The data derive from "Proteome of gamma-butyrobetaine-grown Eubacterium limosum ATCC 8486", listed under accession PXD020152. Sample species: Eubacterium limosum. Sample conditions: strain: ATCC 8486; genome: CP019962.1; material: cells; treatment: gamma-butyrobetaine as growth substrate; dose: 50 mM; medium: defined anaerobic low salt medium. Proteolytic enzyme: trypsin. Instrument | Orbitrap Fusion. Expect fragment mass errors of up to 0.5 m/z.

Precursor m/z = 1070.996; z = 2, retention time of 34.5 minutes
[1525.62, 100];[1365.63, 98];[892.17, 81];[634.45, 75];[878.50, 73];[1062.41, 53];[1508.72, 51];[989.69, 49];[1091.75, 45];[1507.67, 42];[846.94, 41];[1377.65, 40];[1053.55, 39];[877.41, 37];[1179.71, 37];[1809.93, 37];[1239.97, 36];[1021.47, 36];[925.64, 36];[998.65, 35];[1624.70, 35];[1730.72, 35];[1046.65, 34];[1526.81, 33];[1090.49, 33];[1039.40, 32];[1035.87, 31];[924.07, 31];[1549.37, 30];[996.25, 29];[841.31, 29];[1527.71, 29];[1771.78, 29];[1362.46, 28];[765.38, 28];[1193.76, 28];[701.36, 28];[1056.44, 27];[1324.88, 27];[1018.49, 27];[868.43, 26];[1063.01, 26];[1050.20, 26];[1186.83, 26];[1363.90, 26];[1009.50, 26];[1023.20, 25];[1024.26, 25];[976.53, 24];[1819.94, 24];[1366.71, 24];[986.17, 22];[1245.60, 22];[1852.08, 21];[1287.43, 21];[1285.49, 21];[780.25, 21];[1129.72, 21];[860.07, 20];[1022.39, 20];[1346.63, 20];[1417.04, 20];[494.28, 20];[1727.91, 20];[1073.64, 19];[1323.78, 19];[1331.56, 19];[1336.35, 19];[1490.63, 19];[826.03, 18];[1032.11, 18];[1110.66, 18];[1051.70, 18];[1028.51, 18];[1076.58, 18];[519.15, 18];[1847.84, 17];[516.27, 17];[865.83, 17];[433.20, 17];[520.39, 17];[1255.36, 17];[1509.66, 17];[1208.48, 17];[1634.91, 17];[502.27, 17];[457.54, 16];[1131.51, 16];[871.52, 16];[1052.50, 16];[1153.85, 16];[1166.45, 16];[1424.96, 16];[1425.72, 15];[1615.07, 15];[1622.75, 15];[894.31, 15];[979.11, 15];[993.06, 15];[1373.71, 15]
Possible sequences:
1. LGAGAFVC[+57.0215]GEETALMN[+0.9840]SVEGK (fairly confident, 95%)
Mods: carbamidomethylation on C8 and deamidation on N16
Elemental formula: C90H145N23O33S2
Calculated monoisotopic mass: 2139.9817 Da
Backbone bonds with an ion: 11 of 20
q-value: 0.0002
Species: Eubacterium limosum
Residues whose order the peaks leave open: L1-G2, A3-A5, G9-E10, T12-A13, S17-K21
Peaks accounted for: 519.15 (y5+), 634.45 (y6+), 765.38 (y7+), 878.50 (y8+), 1179.71 (y11+), 1365.63 (y13+), 1525.62 (y14+), 1624.70 (y15+), 1771.78 (y16+), 986.17 (y19++), 1091.75 (b11+), 1507.67 (b15+), 1622.75 (b16+), 502.27 (y5-NH3+), 1073.64 (b11-H2O+), 1245.60 (b13-H2O+), 1062.41 (parent-H2O++), 1366.71 (y13+ M+1), 1526.81 (y14+ M+1)